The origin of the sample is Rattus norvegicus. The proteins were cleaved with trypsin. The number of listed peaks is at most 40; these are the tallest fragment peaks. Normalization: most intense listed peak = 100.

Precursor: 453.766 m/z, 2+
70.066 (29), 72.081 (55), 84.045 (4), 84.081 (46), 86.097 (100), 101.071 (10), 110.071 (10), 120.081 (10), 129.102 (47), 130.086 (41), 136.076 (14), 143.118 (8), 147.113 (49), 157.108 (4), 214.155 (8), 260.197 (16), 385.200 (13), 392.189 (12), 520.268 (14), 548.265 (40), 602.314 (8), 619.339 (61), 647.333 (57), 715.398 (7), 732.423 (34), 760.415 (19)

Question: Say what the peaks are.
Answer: P immonium 70.066, V immonium 72.081, K-NH3 immonium 84.081, L/I immonium 86.097, y1-H2O 129.102, y1-NH3 130.086, Y immonium 136.076, y1 147.113, y2 260.197, b3 385.200, a4 520.268, b4 548.265, a5 619.339, b5 647.333, a6 732.423, b6 760.415

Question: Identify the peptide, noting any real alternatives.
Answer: {"RPMYVLK": "98%"}